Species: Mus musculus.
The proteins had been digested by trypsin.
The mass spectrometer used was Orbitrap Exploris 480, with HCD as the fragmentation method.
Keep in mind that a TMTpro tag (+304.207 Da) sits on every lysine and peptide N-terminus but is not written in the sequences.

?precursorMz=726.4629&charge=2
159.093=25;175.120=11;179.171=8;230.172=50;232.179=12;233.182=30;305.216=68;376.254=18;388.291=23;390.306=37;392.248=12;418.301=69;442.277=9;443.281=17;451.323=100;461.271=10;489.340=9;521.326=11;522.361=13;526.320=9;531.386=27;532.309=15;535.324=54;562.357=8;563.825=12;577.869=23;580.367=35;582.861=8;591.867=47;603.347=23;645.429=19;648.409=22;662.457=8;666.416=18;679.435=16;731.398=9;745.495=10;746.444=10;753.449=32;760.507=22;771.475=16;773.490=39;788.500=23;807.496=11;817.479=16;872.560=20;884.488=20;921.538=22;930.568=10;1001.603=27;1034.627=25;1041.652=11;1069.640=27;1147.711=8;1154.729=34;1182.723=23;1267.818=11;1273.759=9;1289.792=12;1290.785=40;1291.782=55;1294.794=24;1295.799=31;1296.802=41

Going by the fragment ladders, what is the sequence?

The precursor at m/z 726.4629 with charge 2+ has a neutral mass of 1450.911 Da.

Beginning at water plus a proton (19.018), read the y ions from the C-terminus:
y1 451.323: +432.305 = K(+304.21)
y2 580.367: +129.044 = E
y3 679.435: +99.068 = V
y4 807.496: +128.061 = Q
y5 921.538: +114.042 = N
y6 1034.627: +113.089 = L/I
MH+ exceeds the last y ion by 417.29, corresponding to L/I with the terminal +304.21

b series | from N-terminus | start H+ (1.007):
b1 418.301: +417.294 = L/I with the terminal +304.21
b2 531.386: +113.085 = L/I
b3 645.429: +114.043 = N
b4 773.490: +128.061 = Q
b5 872.560: +99.070 = V
b6 1001.603: +129.043 = E
Last b ion to whole peptide (MH+, less water): 432.30 = K(+304.21)

Peptide: ILNQVEK | calculated mass: 1450.900 Da. Telling L from I takes more than these masses.

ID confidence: 99%
Ion assignments: tag ion 305.216; a1 390.306; b1 418.301; y1 451.323; y5^2 461.271; b2 531.386; y2-H2O 562.357; y2 580.367; b3 645.429; y3 679.435; a4 745.495; b4 773.490; y4 807.496; b5 872.560; y5 921.538; b6 1001.603; y6 1034.627